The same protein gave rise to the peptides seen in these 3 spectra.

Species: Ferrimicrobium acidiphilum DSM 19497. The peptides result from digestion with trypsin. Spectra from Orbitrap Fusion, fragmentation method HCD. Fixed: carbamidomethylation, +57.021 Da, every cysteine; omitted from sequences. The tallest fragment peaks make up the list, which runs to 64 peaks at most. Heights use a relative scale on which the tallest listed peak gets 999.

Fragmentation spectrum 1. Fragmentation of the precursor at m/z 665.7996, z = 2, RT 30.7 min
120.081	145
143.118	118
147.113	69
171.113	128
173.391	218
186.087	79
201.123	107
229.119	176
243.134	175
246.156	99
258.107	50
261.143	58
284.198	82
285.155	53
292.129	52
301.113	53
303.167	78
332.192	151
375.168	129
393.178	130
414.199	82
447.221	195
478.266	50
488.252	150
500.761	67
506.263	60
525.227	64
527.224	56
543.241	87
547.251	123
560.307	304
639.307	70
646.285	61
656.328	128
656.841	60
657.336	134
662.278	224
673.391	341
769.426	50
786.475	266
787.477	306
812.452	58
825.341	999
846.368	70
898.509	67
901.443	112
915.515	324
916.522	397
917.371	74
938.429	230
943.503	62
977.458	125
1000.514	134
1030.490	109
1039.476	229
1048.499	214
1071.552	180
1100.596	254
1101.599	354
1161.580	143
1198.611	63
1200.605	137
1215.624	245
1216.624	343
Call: SGFTIYDADDAR (99%)
Peak assignments: 246.156 = y2, 547.251 = y5, 662.278 = y6, 825.341 = y7, 938.429 = y8, 1039.476 = y9, 292.129 = b3, 393.178 = b4, 506.263 = b5, 375.168 = b4-H2O, 488.252 = b5-H2O, 478.266 = a5, 120.081 = imm. F
Likely also present: IDGQELILDGQK (2+), giving 147.113 = y1, 229.119 = b2, 332.192 = y3, 414.199 = b4, 447.221 = y4, 543.241 = b5, 560.307 = y5, 656.328 = b6, 673.391 = y6, 786.475 = y7, 915.515 = y8, 1100.596 = y10, 1215.624 = y11

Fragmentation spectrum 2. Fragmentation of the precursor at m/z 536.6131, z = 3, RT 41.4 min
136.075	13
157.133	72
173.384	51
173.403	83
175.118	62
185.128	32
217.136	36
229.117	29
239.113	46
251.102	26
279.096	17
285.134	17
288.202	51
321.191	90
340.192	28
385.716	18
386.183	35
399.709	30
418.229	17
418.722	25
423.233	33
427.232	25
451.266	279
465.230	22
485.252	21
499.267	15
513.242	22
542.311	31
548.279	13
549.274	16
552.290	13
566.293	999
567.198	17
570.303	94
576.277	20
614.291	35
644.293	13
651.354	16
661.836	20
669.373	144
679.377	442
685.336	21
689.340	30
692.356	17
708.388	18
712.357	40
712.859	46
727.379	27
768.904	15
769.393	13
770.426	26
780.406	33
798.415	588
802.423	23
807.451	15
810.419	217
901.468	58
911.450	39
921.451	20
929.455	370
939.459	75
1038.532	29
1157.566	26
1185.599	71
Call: ALTHFVEMIDYLR (99%)
Peak assignments: 175.118 = y1, 288.202 = y2, 451.266 = y3, 566.293 = y4, 679.377 = y5, 340.192 = y5²⁺, 810.419 = y6, 939.459 = y7, 1038.532 = y8, 1185.599 = y9, 661.836 = y10²⁺, 712.357 = y11²⁺, 768.904 = y12²⁺, 185.128 = b2, 423.233 = b4, 570.303 = b5, 669.373 = b6, 798.415 = b7, 399.709 = b7²⁺, 929.455 = b8, 465.230 = b8²⁺, 1157.566 = b10, 548.279 = y4-H2O, 549.274 = y4-NH3, 921.451 = y7-H2O, 552.290 = b5-H2O, 651.354 = b6-H2O, 780.406 = b7-H2O, 911.450 = b8-H2O, 157.133 = a2, 542.311 = a5, 229.117 = internal-VE, 239.113 = internal-TH, 251.102 = internal-DY-CO, 279.096 = internal-DY, 285.134 = internal-HF, 386.183 = internal-THF, 485.252 = internal-THFV, 499.267 = internal-LTHF, 513.242 = internal-HFVE, 136.075 = imm. Y, 712.859 = y11²⁺ M+1

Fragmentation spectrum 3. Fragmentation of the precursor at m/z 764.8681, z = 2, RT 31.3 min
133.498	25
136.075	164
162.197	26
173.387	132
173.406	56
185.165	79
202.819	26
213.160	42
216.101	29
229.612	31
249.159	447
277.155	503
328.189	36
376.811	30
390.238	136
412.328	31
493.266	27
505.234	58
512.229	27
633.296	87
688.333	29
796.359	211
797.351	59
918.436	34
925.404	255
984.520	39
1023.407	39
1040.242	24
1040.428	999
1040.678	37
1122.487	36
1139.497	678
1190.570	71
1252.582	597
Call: YLLVDEYQDTNR (99%)
Peak assignments: 505.234 = y4, 633.296 = y5, 796.359 = y6, 925.404 = y7, 1040.428 = y8, 1139.497 = y9, 1252.582 = y10, 277.155 = b2, 390.238 = b3, 1023.407 = y8-NH3, 249.159 = a2, 185.165 = internal-LV-CO, 213.160 = internal-LV, 328.189 = internal-LVD, 136.075 = imm. Y

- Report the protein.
  ATP-dependent DNA helicase UvrD1 (pcrA, A0A0D8FX22).

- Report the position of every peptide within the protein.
  SGFTIYDADDAR (111-122), YLLVDEYQDTNR (219-230), ALTHFVEMIDYLR (461-473).

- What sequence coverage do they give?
  Of the 713 residues in the protein, the peptides cover 37, or 5%.